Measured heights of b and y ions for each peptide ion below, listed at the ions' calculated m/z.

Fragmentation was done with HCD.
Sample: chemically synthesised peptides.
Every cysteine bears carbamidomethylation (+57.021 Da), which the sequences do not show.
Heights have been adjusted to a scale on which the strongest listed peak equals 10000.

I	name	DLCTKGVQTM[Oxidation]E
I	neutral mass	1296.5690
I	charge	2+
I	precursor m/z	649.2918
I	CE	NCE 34
148.060, 3899 "y1"
229.118, 6602 "b2"
295.096, 10000 "y2"
389.149, 4299 "b3"
396.144, 5801 "y3"
451.724, 500 "b8++"
490.197, 1000 "b4"
502.247, 800 "b9++"
524.202, 1000 "y4"
535.236, 300 "y9++"
575.765, 100 "b10++"
618.292, 600 "b5"
623.271, 200 "y5"
675.313, 2100 "b6"
680.292, 300 "y6"
774.381, 2900 "b7"
808.387, 1200 "y7"
902.440, 1600 "b8"
909.435, 1899 "y8"
1003.488, 500 "b9"
1069.465, 1600 "y9"
$$$$

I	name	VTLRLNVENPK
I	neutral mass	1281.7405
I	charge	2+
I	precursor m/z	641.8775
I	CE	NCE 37
147.113, 3108 "y1"
201.123, 946 "b2"
244.166, 10000 "y2"
349.221, 270 "b6++"
358.208, 1621 "y3"
470.309, 1081 "b4"
485.277, 405 "y8++"
487.251, 405 "y4"
697.436, 2433 "b6"
796.504, 1621 "b7"
813.446, 270 "y7"
925.547, 5811 "b8"
1039.589, 8647 "b9"
1082.632, 270 "y9"
$$$$

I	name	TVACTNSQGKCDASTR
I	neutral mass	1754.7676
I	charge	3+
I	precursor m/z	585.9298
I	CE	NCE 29
201.123, 1700 "b2"
272.160, 200 "b3"
363.199, 100 "y3"
434.236, 500 "y4"
549.263, 100 "y5"
555.254, 200 "y10++"
612.275, 400 "y11++"
662.799, 1600 "y12++"
709.293, 500 "y6"
734.314, 200 "b7"
742.814, 2100 "y13++"
778.333, 10000 "y14++"
827.867, 200 "y15++"
894.410, 500 "y8"
1022.468, 200 "y9"
1109.500, 200 "y10"
1223.543, 100 "y11"
1324.591, 100 "y12"
$$$$

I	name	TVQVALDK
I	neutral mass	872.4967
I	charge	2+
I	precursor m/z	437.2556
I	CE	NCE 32
147.113, 3301 "y1"
201.123, 7598 "b2"
223.634, 300 "y4++"
262.140, 8999 "y2"
329.182, 1801 "b3"
337.198, 200 "y6++"
375.224, 5898 "y3"
386.732, 200 "y7++"
428.250, 500 "b4"
446.261, 10000 "y4"
545.329, 6099 "y5"
673.388, 8799 "y6"
772.456, 700 "y7"
$$$$

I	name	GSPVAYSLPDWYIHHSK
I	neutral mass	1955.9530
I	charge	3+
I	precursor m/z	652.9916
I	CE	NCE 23
145.061, 645 "b2"
242.114, 323 "b3"
341.182, 968 "b4"
371.204, 323 "y3"
412.219, 1290 "b5"
485.748, 645 "y7++"
508.263, 323 "y4"
575.282, 323 "b6"
591.788, 2258 "y9++"
621.347, 323 "y5"
648.330, 968 "y10++"
691.846, 2258 "y11++"
773.378, 5807 "y12++"
808.896, 10000 "y13++"
858.431, 2258 "y14++"
906.957, 3547 "y15++"
1182.569, 1290 "y9"
$$$$

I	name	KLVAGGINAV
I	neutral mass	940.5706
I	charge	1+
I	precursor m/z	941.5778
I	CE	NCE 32
242.186, 500 "b2"
303.166, 1300 "y3"
341.255, 2200 "b3"
412.292, 4700 "b4"
469.313, 2600 "b5"
526.335, 4299 "b6"
530.293, 500 "y6"
601.330, 1300 "y7"
639.419, 10000 "b7"
700.399, 500 "y8"
753.462, 4399 "b8"
813.483, 300 "y9"
824.499, 5801 "b9"
$$$$

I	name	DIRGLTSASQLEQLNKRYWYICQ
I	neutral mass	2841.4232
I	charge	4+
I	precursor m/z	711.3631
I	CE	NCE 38
147.076, 10000 "y1"
229.118, 800 "b2"
307.107, 7402 "y2"
328.690, 200 "b6++"
372.206, 300 "b7++"
385.219, 1200 "b3"
407.725, 600 "b8++"
420.191, 200 "y3"
442.241, 1200 "b4"
451.241, 900 "b9++"
515.270, 600 "b10++"
555.325, 2200 "b5"
571.812, 600 "b11++"
636.333, 400 "b12++"
656.373, 2200 "b6"
743.405, 2800 "b7"
808.420, 300 "b20+++"
814.442, 3899 "b8"
901.474, 1801 "b9"
907.456, 400 "y13++"
956.024, 300 "b17++"
1029.532, 3401 "b10"
1142.616, 400 "b11"
1212.127, 300 "b20++"
1271.659, 500 "b12"
$$$$

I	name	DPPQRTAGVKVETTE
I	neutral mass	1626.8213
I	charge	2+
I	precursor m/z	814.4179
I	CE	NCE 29
249.108, 200 "y2"
350.156, 100 "y3"
575.322, 200 "b11++"
639.844, 200 "b12++"
690.367, 100 "b13++"
706.362, 200 "y6"
708.378, 400 "y13++"
756.904, 10000 "y14++"
805.430, 300 "y7"
922.474, 300 "b9"
$$$$

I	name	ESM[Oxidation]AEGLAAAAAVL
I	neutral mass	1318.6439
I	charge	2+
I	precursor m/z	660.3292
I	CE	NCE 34
132.102, 8425 "y1"
231.170, 8425 "y2"
302.207, 790 "y3"
364.117, 1579 "b3"
435.154, 1579 "b4"
564.197, 1053 "b5"
621.218, 1316 "b6"
734.303, 3686 "b7"
805.340, 9216 "b8"
876.377, 10000 "b9"
1018.451, 2632 "b11"
1089.488, 1053 "b12"
$$$$

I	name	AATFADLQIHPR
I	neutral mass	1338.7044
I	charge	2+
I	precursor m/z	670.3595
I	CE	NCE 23
143.081, 800 "b2"
175.119, 500 "y1"
244.129, 2600 "b3"
272.172, 10000 "y2"
382.232, 100 "y6++"
391.198, 1000 "b4"
409.231, 6401 "y3"
439.746, 300 "y7++"
462.235, 1000 "b5"
475.264, 1000 "y8++"
522.315, 2300 "y4"
548.799, 3401 "y9++"
577.262, 1200 "b6"
599.322, 7300 "y10++"
634.841, 1300 "y11++"
650.373, 3201 "y5"
690.346, 900 "b7"
763.457, 2100 "y6"
818.404, 800 "b8"
878.484, 3401 "y7"
931.488, 1100 "b9"
949.521, 3101 "y8"
1068.547, 2500 "b10"
1096.590, 1200 "y9"
1165.600, 100 "b11"
1197.637, 400 "y10"
$$$$

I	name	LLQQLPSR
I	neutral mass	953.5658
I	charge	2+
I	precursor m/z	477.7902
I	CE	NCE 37
175.119, 2100 "y1"
227.175, 1600 "b2"
236.648, 100 "y4++"
262.151, 800 "y2"
355.234, 700 "b3"
359.204, 10000 "y3"
472.288, 4600 "y4"
483.293, 200 "b4"
600.346, 6299 "y5"
728.405, 7998 "y6"
841.489, 1400 "y7"
$$$$

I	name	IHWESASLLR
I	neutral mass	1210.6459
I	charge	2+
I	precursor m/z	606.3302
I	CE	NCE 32
175.119, 500 "y1"
251.150, 5200 "b2"
437.230, 1000 "b3"
488.319, 200 "y4"
549.788, 5000 "y9++"
559.356, 200 "y5"
566.272, 200 "b4"
646.388, 1300 "y6"
775.431, 2800 "y7"
961.510, 10000 "y8"
$$$$

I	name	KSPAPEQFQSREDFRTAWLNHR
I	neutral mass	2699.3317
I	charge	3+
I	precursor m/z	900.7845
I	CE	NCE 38
157.097, 700 "b3++"
175.119, 6201 "y1"
216.134, 600 "b2"
312.178, 900 "y2"
426.221, 400 "y3"
539.305, 700 "y4"
600.823, 10000 "y9++"
658.336, 500 "y10++"
722.858, 300 "y11++"
725.384, 600 "y5"
796.421, 900 "y6"
897.469, 1300 "y7"
1081.524, 400 "b18++"
1138.066, 400 "b19++"
1159.065, 400 "y18++"
1500.708, 400 "b13"
$$$$

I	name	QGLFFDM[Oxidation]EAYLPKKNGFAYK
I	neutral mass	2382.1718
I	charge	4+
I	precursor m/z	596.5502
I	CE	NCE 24
147.113, 947 "y1"
186.087, 632 "b2"
299.171, 1368 "b3"
310.176, 211 "y2"
351.534, 316 "y9+++"
389.229, 316 "y10+++"
443.584, 421 "y11+++"
446.240, 1053 "b4"
467.263, 947 "y12+++"
478.272, 316 "y8++"
510.277, 316 "y13+++"
526.798, 5054 "y9++"
559.289, 2632 "y14+++"
583.340, 2632 "y10++"
585.303, 211 "y5"
593.308, 737 "b5"
597.631, 4106 "y15+++"
619.306, 211 "b16+++"
646.654, 8213 "y16+++"
664.872, 10000 "y11++"
695.677, 4421 "y17+++"
699.346, 421 "y6"
700.390, 7368 "y12++"
708.335, 1578 "b6"
733.371, 526 "y18+++"
746.363, 1053 "b19+++"
764.912, 7476 "y13++"
827.441, 211 "y7"
838.429, 1578 "y14++"
855.371, 421 "b7"
895.943, 2106 "y15++"
969.477, 842 "y16++"
984.413, 947 "b8"
1043.011, 211 "y17++"
1052.589, 632 "y9"
1055.450, 316 "b9"
$$$$